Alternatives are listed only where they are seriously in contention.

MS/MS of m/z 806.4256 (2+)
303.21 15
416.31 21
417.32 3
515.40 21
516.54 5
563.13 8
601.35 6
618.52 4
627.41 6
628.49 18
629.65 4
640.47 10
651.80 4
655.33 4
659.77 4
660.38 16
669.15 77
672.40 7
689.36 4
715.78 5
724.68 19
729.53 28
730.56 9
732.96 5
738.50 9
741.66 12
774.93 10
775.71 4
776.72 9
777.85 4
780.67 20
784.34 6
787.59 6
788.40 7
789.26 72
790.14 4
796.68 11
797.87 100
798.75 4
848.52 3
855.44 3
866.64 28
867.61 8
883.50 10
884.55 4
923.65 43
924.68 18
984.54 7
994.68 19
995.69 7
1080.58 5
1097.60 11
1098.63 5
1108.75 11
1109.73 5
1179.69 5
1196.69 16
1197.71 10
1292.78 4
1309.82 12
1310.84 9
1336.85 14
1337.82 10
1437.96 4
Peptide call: FQGGNNAGHTLVIGAR (near certain, 99%)
PTMs: none | Chemical formula: C69H110N24O21 | Calculated monoisotopic mass: 1610.8277 Da | Error: +5.5 ppm | Intensity explained: 71% | Bond coverage: 13 of 15 | Protein's organism: Acidithiobacillus caldus
Ions assigned: 303.21 -> y3, 416.31 -> y4, 417.32 -> y4 M+1, 515.40 -> y5, 516.54 -> y5 M+1, 601.35 -> b6-NH3, 628.49 -> y6, 629.65 -> y6 M+1, 640.47 -> y13 2+, 669.15 -> y14 2+, 672.40 -> b7-NH3, 689.36 -> b7, 729.53 -> y7, 730.56 -> y7 M+1, 732.96 -> y15 2+, 797.87 -> precursor-H2O 2+, 848.52 -> y8-H2O, 855.44 -> a9, 866.64 -> y8, 867.61 -> y8 M+1, 883.50 -> b9, 884.55 -> b9 M+1, 923.65 -> y9, 924.68 -> y9 M+1, 984.54 -> b10, 994.68 -> y10, 995.69 -> y10 M+1, 1080.58 -> b11-NH3, 1097.60 -> b11, 1098.63 -> b11 M+1, 1108.75 -> y11, 1109.73 -> y11 M+1, 1179.69 -> b12-NH3, 1196.69 -> b12, 1197.71 -> b12 M+1, 1292.78 -> b13-NH3, 1309.82 -> b13, 1310.84 -> b13 M+1, 1336.85 -> y14, 1337.82 -> y14 M+1, 1437.96 -> b15

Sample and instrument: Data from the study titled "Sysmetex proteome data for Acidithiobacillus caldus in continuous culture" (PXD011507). The sample was obtained from Acidithiobacillus caldus. Experimental condition: strain: DSM 8584; genome: GCF_000175575.2; setting: axenic continuous culture, 38 °C; medium: Mackintosh basal salt medium with 5 mM potassium tetrathionate, pH 2.0. The proteins had been digested by trypsin. MS instrument: LTQ Orbitrap Elite | fragmentation: CID. Expect fragment mass errors of up to 0.5 m/z.